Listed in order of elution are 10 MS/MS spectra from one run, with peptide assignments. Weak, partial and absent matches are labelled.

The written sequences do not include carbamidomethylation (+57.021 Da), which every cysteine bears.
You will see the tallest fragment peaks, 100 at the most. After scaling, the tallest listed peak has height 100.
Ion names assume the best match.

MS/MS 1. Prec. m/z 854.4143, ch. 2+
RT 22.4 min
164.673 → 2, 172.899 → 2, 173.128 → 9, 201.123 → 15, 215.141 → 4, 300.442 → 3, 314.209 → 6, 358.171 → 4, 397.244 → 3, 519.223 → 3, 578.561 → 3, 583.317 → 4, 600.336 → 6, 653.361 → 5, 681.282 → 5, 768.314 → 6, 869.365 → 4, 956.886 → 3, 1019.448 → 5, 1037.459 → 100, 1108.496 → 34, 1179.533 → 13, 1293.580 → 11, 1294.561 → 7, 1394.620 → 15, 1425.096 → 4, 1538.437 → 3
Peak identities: no assignments
Candidate: none found

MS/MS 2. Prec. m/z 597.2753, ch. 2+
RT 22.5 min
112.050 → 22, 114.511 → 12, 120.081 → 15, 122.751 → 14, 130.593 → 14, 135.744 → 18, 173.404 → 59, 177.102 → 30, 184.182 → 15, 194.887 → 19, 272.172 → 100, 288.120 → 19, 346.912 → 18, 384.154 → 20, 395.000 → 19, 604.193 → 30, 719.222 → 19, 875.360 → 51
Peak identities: y2 +PR at 272.172
Candidate: DEYSNVDVPR (prob. 40%)

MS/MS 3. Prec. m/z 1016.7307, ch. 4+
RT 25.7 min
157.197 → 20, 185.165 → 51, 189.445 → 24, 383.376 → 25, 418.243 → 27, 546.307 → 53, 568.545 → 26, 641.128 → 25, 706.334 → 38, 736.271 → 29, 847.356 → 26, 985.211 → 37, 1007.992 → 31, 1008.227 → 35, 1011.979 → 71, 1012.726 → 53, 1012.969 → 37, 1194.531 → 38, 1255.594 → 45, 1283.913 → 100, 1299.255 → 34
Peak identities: no assignments
Candidate: not identified

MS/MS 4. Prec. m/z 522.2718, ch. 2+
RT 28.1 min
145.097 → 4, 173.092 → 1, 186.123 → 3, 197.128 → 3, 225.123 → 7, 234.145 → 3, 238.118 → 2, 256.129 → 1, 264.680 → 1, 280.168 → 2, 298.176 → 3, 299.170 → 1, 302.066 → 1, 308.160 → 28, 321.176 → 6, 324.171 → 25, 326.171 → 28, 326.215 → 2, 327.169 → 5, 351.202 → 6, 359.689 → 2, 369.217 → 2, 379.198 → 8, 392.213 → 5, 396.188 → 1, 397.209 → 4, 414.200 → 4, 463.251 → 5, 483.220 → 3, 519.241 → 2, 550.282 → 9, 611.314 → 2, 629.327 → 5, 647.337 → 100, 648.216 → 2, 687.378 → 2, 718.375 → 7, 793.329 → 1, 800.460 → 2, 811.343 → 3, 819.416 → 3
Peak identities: no assignments
Candidate: not identified

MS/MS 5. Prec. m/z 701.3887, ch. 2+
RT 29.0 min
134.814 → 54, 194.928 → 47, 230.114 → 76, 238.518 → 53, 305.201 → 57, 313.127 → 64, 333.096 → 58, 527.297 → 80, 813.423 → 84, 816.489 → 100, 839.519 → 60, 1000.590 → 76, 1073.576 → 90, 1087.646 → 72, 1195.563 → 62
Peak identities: y7 at 816.489, y10 +SAL at 1087.646
Candidate: DAQSALDLATLRK (prob. 60%)

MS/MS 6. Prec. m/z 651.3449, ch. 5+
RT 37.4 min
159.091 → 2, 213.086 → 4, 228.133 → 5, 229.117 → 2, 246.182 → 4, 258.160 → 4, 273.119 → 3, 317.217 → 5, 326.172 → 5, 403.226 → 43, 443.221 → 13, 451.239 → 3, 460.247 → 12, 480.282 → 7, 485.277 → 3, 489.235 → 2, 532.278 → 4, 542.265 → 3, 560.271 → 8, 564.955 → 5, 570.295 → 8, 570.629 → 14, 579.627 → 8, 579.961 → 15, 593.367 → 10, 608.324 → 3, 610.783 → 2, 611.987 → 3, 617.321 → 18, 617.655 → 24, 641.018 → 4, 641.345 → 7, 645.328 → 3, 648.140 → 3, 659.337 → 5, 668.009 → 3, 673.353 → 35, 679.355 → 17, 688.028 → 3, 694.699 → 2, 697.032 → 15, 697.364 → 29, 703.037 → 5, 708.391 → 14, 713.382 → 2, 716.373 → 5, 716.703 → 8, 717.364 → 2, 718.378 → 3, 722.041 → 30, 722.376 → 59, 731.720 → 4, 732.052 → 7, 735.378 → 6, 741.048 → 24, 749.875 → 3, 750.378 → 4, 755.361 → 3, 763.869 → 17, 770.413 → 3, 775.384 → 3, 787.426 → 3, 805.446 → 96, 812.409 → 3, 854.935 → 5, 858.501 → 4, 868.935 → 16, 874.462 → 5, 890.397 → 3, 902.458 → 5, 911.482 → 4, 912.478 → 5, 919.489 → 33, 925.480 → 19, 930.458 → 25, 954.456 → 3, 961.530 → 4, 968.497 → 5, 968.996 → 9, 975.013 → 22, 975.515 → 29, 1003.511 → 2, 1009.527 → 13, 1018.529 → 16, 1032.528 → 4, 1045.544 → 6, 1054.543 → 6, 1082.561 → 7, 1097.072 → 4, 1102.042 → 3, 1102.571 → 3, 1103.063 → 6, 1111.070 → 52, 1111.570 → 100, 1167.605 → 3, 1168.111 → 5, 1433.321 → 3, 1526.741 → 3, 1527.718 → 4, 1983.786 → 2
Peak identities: no assignments
Candidate: none found

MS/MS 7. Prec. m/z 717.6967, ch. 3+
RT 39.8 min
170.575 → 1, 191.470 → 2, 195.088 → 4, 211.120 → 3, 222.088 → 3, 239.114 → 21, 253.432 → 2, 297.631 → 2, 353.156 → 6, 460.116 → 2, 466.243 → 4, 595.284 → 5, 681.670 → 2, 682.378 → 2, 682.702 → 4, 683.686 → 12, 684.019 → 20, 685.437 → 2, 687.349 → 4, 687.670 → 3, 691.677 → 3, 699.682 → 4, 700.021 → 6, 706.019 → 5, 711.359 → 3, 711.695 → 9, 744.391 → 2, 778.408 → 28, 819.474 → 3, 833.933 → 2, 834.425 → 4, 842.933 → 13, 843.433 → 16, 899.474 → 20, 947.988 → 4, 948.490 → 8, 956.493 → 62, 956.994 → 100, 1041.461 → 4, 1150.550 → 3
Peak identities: no assignments
Candidate: unidentified

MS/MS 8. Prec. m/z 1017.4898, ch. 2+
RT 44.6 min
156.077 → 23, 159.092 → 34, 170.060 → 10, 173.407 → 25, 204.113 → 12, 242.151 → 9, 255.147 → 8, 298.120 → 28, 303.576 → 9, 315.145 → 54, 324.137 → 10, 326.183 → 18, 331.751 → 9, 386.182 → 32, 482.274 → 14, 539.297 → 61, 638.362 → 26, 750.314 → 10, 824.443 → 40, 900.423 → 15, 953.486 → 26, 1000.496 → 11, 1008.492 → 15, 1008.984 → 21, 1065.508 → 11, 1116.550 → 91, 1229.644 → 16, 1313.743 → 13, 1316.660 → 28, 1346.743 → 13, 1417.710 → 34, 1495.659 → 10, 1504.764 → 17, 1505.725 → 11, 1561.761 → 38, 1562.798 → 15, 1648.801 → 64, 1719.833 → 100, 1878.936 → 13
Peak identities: no assignments
Candidate: unknown

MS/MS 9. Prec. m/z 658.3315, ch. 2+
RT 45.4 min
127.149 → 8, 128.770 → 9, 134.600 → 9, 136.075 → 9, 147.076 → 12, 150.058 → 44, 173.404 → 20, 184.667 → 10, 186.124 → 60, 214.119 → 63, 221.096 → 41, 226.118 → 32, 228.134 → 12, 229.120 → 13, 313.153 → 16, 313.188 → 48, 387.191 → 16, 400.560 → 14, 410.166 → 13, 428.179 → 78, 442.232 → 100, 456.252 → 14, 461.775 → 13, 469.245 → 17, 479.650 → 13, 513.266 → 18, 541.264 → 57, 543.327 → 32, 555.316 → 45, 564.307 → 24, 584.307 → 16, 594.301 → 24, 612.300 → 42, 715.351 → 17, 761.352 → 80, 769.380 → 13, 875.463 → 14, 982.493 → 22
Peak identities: no assignments
Candidate: none found

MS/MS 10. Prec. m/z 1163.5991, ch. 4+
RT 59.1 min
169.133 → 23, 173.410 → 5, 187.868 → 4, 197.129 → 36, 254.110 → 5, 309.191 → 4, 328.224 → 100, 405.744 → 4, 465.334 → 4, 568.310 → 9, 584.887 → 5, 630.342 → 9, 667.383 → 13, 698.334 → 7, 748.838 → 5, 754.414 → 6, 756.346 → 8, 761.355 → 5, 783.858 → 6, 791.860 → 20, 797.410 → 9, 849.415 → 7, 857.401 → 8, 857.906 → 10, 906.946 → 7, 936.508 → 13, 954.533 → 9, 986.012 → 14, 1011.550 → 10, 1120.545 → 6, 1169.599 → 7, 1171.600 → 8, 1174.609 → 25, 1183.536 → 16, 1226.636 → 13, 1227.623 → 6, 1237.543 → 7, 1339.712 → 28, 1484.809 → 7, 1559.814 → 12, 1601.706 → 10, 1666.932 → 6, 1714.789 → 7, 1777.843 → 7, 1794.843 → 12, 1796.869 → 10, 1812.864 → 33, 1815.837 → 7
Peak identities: no assignments
Candidate: not identified

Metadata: Sample species: Ferrimicrobium acidiphilum DSM 19497. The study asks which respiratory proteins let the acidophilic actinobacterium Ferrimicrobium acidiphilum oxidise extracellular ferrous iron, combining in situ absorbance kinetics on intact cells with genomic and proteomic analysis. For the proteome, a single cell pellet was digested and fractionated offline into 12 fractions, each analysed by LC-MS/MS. Cells lysed in 1% SDS with sonication, reduced with TCEP, alkylated with iodoacetamide, chloroform-methanol precipitated, trypsin digested, SepPak cleaned, basic reverse phase fractionated into 12 fractions; nano C18 LC on Orbitrap Fusion, DDA HCD. The sample: strain: DSM 19497; material: cells. The peptides come from proteins digested with trypsin. Precursors were fragmented using HCD; instrument: Orbitrap Fusion.